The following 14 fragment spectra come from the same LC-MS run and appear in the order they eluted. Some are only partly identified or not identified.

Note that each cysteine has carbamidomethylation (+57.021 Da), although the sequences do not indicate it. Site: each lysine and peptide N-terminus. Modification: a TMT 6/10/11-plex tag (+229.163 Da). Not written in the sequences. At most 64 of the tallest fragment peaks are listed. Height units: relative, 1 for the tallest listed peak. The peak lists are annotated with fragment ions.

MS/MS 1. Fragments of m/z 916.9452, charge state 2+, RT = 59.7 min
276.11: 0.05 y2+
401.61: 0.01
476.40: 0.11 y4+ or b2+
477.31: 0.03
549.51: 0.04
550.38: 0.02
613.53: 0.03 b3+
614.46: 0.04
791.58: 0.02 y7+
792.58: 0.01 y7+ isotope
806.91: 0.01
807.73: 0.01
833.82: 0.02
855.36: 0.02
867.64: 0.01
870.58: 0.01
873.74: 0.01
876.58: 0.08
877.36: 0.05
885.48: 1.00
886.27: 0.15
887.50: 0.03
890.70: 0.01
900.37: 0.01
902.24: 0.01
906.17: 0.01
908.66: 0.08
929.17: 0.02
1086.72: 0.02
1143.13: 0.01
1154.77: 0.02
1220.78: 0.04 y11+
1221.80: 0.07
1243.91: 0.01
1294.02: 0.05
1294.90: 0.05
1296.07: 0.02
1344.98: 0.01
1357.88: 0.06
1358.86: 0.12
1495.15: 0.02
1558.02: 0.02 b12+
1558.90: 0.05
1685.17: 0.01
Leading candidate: M[+15.9949]VDSLQTSLDAETR with a sodium ion in place of a proton (+21.982 Da) (unlocalised), very weak, 35% or other, moderate, 65%

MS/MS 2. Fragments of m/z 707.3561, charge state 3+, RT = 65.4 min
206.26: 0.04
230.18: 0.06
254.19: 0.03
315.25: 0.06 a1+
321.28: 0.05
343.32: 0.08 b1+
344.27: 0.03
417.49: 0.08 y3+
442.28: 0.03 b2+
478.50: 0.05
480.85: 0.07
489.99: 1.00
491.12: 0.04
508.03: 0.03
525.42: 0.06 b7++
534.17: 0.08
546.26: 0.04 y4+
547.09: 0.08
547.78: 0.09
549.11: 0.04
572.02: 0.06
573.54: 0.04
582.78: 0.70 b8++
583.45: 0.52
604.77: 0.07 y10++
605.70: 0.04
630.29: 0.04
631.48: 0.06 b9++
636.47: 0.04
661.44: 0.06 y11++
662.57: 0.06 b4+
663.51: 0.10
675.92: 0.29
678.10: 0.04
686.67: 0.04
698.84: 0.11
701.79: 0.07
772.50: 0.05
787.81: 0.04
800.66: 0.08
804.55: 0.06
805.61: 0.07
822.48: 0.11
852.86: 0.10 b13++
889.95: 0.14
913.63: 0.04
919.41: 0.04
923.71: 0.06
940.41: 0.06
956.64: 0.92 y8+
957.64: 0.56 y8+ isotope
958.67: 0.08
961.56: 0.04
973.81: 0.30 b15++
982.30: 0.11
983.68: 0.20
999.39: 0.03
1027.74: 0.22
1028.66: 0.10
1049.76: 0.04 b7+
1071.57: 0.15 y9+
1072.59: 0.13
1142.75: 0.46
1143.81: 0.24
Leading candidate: IVYGHLDDPANQEIER with a sodium ion in place of a proton (+21.982 Da) (unlocalised), strong, 90%

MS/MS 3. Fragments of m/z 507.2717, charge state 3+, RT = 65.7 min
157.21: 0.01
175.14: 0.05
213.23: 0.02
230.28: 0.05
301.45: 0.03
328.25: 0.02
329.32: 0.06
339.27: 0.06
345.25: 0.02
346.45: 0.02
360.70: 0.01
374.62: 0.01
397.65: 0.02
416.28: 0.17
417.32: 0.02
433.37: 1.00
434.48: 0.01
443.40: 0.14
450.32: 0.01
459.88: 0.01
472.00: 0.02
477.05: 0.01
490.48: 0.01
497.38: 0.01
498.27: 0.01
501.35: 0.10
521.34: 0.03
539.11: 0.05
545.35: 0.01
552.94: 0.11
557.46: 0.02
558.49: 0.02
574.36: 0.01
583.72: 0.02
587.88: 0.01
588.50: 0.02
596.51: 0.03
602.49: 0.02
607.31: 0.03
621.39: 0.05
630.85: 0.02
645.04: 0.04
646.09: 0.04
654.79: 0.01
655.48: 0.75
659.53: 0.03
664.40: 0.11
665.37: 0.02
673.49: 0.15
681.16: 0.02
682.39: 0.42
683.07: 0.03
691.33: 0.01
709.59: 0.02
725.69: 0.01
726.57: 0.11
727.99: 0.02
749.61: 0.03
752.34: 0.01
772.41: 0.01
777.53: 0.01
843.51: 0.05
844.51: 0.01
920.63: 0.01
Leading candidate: no peptide assigned

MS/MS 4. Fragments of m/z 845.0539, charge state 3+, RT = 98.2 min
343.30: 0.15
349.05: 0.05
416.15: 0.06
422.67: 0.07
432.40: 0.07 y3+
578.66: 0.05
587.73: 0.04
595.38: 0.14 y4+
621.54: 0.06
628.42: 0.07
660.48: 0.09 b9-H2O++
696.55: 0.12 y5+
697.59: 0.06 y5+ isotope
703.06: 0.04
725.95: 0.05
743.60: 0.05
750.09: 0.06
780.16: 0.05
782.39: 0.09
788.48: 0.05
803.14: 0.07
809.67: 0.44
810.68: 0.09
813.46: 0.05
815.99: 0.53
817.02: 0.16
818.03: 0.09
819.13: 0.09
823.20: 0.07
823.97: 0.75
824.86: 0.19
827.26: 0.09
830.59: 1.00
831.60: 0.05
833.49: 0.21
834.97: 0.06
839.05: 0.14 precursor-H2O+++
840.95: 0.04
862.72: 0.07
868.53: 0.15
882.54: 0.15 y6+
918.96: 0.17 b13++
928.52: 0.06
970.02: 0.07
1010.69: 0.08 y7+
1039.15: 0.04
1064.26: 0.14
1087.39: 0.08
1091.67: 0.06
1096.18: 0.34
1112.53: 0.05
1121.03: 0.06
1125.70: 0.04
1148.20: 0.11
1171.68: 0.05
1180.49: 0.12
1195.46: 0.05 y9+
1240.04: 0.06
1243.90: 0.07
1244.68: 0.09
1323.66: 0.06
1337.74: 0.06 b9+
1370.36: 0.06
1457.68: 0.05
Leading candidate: WVNDVEDSYGQQWTYEQR picked at isotope +1, weak, 45% or WVNDVEDSYGQ[+0.9840]QWTYEQR, very weak, 5% or other, weak, 50%

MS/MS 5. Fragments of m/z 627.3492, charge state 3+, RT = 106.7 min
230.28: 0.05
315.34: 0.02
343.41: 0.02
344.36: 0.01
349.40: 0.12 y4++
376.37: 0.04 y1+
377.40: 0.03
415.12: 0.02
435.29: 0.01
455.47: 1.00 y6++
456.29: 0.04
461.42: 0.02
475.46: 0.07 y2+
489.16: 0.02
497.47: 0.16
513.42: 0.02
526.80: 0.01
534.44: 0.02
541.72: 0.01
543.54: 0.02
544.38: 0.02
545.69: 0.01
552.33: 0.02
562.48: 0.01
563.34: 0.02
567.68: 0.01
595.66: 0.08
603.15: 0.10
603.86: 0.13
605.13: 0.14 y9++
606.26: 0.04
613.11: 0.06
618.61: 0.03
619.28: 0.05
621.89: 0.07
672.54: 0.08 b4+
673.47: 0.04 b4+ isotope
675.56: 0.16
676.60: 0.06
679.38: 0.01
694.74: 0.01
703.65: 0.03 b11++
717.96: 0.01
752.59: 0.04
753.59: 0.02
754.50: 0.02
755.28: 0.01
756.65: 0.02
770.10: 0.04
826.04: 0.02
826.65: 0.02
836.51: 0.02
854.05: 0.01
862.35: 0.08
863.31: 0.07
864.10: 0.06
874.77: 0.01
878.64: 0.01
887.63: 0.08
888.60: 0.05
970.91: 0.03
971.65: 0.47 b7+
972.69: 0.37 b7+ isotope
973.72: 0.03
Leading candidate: LTVELADPDAEVK, carrying a sodium ion in place of a proton (+21.982 Da) at an undetermined site, strong, 90%

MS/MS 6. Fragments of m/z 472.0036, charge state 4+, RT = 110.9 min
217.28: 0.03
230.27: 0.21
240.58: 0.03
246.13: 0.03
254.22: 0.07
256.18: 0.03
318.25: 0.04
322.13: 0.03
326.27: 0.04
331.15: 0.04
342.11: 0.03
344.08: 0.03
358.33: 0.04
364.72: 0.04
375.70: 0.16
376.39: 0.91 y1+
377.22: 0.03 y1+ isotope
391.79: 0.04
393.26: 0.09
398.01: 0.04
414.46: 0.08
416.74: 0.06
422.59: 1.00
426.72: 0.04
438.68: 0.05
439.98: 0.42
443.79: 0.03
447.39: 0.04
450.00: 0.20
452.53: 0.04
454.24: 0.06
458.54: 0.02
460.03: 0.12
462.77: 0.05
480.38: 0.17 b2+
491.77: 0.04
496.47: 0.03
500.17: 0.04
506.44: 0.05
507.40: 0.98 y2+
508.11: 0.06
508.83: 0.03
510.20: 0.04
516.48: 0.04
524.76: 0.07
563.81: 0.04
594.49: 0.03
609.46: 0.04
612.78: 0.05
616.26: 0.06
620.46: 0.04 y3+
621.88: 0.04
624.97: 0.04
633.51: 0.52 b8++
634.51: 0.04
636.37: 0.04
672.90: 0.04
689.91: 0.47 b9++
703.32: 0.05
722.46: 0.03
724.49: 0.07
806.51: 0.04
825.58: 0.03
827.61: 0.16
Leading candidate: IHYLLNEDIMK with a calcium ion in place of two protons (+37.947 Da); the site is not settled, strong, 90%

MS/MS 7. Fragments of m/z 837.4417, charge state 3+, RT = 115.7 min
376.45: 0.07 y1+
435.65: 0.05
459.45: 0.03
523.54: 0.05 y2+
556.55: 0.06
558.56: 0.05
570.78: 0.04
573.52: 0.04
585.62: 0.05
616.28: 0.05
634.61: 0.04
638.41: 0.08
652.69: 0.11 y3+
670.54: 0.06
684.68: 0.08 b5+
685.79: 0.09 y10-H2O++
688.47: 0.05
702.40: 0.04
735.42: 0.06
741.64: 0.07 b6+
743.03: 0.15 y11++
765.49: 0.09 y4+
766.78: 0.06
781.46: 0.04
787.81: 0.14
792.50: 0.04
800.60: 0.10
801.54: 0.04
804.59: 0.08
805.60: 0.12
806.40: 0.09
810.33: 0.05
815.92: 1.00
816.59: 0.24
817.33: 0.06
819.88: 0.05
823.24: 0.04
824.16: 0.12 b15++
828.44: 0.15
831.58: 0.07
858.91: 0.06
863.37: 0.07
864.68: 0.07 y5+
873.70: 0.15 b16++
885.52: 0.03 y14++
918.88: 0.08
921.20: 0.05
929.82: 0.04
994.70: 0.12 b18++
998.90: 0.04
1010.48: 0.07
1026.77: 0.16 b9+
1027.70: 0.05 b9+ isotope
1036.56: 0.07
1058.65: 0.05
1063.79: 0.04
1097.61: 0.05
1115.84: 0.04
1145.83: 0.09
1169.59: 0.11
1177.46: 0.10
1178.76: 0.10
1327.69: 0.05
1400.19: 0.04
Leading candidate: AVNVAGVGEPGEVTDVIEM[+15.9949]K + a sodium ion in place of a proton (+21.982 Da) (site open), weak, 40% or other, weak, 60%

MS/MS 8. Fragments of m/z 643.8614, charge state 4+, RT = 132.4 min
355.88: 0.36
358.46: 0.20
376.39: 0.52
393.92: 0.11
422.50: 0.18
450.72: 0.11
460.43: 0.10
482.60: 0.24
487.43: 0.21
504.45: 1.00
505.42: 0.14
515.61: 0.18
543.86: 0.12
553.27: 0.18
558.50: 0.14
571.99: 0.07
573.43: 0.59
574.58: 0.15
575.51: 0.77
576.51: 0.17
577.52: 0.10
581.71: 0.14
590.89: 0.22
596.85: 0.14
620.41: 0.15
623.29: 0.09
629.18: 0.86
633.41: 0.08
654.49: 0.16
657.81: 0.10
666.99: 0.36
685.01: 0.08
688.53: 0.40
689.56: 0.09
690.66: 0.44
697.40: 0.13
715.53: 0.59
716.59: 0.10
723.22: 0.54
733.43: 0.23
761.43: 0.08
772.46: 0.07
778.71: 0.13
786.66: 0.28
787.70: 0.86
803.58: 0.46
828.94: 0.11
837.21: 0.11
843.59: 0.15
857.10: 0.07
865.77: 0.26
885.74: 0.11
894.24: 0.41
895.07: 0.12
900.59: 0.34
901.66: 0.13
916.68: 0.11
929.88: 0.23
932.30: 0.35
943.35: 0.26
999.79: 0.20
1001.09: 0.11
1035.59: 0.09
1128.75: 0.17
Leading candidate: none found

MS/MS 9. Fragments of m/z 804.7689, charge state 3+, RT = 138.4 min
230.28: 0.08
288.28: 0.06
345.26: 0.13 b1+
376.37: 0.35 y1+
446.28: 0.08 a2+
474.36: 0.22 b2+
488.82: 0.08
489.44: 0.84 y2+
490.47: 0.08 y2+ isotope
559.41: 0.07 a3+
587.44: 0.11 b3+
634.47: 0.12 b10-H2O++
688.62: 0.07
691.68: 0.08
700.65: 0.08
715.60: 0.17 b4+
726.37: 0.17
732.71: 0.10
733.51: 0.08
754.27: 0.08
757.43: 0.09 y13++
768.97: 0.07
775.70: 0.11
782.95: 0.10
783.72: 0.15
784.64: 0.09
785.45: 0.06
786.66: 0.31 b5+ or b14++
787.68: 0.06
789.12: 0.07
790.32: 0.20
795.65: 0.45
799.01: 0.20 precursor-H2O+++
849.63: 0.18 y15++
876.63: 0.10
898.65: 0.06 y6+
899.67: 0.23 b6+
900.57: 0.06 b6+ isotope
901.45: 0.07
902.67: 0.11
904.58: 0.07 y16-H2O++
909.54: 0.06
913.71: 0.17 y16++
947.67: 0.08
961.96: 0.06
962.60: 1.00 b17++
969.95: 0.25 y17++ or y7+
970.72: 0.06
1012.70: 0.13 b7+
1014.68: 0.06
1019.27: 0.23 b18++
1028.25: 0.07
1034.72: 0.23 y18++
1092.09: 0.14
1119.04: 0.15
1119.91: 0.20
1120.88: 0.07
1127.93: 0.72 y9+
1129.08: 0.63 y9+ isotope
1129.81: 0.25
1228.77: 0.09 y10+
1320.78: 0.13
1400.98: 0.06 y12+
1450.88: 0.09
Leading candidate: DELQALLTATGTAGSQDIK with a sodium ion in place of a proton (+21.982 Da); the site is not settled, strong, 90%

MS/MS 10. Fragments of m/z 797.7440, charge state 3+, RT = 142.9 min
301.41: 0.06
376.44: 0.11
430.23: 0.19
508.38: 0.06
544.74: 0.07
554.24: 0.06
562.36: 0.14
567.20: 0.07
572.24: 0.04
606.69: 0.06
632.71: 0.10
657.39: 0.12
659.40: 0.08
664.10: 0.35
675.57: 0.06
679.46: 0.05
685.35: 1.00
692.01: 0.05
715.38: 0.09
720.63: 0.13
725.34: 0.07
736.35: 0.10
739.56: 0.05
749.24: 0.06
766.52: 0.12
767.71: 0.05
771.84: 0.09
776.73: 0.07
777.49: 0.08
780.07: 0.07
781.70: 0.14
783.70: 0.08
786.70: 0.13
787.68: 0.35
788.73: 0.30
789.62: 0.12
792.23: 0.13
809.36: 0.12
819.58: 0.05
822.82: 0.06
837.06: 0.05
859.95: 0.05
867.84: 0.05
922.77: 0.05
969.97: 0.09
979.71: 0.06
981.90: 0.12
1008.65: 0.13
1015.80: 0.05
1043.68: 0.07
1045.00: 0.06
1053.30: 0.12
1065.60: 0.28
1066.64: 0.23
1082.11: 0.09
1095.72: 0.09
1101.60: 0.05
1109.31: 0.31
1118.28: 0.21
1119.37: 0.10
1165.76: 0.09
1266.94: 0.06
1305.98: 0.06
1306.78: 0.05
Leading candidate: no confident match

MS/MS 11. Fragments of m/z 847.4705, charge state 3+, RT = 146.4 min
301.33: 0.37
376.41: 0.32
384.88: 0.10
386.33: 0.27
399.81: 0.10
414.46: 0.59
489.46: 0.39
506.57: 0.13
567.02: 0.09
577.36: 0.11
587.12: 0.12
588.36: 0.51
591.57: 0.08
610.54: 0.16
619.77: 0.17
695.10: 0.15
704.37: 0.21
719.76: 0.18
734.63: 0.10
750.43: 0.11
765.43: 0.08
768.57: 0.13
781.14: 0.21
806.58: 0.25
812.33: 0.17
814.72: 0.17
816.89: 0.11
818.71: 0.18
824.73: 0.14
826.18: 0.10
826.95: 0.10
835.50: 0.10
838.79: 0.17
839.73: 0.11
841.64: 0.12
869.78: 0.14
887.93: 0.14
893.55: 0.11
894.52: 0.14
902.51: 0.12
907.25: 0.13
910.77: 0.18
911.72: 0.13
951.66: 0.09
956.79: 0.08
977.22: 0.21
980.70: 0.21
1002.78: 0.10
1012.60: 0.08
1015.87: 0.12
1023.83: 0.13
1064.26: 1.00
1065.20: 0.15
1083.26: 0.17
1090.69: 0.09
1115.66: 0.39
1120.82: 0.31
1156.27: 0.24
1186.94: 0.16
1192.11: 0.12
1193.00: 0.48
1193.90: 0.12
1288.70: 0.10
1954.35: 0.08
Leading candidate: not identified

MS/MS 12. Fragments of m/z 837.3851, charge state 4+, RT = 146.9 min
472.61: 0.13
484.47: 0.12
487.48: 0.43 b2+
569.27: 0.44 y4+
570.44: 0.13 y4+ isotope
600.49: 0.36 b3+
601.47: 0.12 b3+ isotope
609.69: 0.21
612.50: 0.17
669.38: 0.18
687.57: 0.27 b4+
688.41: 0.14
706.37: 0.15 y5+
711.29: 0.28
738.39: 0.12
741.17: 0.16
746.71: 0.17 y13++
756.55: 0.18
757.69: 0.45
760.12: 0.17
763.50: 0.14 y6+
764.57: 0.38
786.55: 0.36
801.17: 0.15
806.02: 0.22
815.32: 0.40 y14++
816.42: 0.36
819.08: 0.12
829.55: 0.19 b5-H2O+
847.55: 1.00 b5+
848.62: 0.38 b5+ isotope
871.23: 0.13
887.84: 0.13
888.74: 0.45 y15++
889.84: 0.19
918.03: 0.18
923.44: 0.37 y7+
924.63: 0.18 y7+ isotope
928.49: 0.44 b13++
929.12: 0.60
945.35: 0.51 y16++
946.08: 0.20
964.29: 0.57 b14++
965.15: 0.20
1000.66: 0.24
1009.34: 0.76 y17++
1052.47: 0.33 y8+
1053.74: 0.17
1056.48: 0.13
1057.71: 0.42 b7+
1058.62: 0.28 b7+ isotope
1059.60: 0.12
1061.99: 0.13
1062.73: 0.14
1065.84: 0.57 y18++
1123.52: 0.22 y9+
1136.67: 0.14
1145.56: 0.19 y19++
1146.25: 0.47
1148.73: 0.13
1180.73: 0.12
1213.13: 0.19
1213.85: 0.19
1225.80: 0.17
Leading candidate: QELSCPLCLQLFDAPVTAECGHSFCR and a sodium ion in place of a proton (+21.982 Da), position not fixed by the fragments, strong, 90%

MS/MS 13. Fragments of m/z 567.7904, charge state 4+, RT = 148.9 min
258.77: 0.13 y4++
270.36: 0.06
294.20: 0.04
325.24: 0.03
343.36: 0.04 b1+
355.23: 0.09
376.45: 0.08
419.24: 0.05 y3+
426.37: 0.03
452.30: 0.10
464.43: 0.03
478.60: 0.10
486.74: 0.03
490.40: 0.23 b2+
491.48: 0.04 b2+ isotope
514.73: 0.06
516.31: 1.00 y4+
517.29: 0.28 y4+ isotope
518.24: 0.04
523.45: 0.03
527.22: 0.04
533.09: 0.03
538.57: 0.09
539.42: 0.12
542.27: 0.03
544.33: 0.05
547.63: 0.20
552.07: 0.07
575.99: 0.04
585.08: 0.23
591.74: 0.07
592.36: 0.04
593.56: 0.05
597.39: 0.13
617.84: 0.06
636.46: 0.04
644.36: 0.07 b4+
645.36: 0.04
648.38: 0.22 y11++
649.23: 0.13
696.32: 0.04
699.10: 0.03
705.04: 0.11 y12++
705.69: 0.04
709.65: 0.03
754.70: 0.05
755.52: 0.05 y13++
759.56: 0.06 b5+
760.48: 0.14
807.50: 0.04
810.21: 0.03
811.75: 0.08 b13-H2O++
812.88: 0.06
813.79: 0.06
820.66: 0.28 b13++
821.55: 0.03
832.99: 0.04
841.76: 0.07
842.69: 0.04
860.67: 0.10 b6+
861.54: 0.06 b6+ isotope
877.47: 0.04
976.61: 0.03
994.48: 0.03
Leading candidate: IFPGDTILETGEVIPPM[+15.9949]R with a calcium ion in place of two protons (+37.947 Da); the site is not settled, strong, 85% or IFPGDTILETGEVIPP[+15.9949]MR and a calcium ion in place of two protons (+37.947 Da), position not fixed by the fragments, very weak, 5%
Localization is not certain.

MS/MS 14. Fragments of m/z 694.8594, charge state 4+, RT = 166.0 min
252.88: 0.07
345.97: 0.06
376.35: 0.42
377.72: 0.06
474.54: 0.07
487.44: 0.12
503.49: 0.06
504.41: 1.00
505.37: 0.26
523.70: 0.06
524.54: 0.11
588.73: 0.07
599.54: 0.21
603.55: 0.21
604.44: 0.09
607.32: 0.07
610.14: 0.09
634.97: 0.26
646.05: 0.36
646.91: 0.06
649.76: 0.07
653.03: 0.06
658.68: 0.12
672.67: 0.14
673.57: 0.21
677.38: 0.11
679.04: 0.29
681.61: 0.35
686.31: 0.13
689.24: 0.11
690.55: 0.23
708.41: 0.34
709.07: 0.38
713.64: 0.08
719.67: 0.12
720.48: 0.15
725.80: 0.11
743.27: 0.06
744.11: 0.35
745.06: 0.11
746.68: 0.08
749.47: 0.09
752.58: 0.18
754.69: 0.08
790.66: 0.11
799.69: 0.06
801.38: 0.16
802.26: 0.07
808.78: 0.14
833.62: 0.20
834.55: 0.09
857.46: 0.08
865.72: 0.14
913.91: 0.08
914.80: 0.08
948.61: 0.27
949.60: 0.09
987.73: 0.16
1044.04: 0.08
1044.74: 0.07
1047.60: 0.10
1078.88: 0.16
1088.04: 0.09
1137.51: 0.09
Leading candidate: no peptide assigned

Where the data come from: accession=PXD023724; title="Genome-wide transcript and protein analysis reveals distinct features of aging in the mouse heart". Source organism: Mus musculus. Sample conditions: strain: Diversity Outbred; material: heart; mixed in run: 10 mice of ages 6, 12 and 18 months, both sexes. The protease here was trypsin. The peptide ions were fragmented by CID; the mass spectrometer was Orbitrap Fusion. Fragment tolerance: 0.5 m/z.